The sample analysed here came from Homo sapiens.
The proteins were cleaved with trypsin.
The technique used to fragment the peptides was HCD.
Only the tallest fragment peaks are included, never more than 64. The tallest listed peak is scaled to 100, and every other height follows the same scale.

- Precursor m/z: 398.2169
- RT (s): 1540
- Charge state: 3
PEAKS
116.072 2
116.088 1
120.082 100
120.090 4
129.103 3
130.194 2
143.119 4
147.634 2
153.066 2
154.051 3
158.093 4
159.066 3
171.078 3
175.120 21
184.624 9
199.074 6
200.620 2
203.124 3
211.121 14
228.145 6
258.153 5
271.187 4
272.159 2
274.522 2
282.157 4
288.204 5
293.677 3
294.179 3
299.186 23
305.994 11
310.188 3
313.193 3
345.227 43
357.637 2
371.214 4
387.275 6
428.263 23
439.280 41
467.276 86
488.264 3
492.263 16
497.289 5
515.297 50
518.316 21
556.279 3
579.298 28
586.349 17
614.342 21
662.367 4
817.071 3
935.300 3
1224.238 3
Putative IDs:
1. ARAPAFSM[+15.9949]GIR - near certain, 99%
Theoretical neutral mass: 1191.6183 Da
Precursor mass error: +8.9 ppm
Intensity explained: 79%
Protein: Protein CIMAP1D (CIMAP1D, Q3SX64)
Position in protein: 253-263
Organism: Homo sapiens
Residues whose order the peaks leave open: A1-R2, P4-A5
Assignments: imm F = 120.082; y1-NH3 = 158.093; y1 = 175.120; b2-NH3 = 211.121; b2 = 228.145; a3 = 271.187; b3-NH3 = 282.157; y2 = 288.204; b3 = 299.186; y3 = 345.227; y4-CH4SO = 428.263; a5 = 439.280; b5 = 467.276; y4 = 492.263; y5-CH4SO = 515.297; y5 = 579.298; a6 = 586.349; b6 = 614.342; y6-CH4SO = 662.367